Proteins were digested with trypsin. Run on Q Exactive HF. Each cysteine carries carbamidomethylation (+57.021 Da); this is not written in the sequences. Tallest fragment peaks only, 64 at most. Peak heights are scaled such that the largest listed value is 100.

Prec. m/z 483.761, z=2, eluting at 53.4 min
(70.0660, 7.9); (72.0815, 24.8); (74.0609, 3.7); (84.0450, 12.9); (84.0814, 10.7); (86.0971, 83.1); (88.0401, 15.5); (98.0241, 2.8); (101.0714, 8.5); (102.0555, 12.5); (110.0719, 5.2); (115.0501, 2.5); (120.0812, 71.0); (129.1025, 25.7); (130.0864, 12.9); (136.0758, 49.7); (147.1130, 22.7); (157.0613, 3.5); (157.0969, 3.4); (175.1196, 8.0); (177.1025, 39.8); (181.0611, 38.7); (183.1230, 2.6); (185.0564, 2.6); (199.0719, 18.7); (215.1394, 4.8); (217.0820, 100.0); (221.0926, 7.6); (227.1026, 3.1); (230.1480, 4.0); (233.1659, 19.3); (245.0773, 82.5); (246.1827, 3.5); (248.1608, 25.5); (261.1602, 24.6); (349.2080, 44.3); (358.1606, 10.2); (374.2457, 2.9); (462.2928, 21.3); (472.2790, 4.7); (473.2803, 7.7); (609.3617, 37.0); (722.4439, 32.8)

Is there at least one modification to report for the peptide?
Nope.

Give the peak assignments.
217.0820 -> a2; 86.0971 -> Imm-L/I; 245.0773 -> b2; 120.0812 -> Imm-F; 349.2080 -> y3; 609.3617 -> y5; 722.4439 -> y6; 129.1025 -> y1-H2O; 248.1608 -> y2; 261.1602 -> internal-LF; 147.1130 -> y1; 462.2928 -> y4; 233.1659 -> internal-LF-CO; 88.0401 -> a1; 84.0450 -> Imm-E-H2O; 130.0864 -> y1-NH3; 102.0555 -> Imm-E; 84.0814 -> Imm-K-NH3; 358.1606 -> b3; 215.1394 -> internal-IT; 230.1480 -> y2-H2O; 74.0609 -> Imm-T; 374.2457 -> internal-LFI

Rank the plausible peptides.
DELFITTK, 0.99

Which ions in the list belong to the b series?
b2 and b3.

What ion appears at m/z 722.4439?
For m/z 722.4439, the assignment is y6: the last 6 residues (LFITTK), charge 1+.

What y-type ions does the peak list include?
y1, y2, y3, y4, y5 and y6.

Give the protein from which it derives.
2,5-diketo-D-gluconic acid reductase (NS220_06670, A0A147EYE1, Microbacterium testaceum), residues 68 to 75.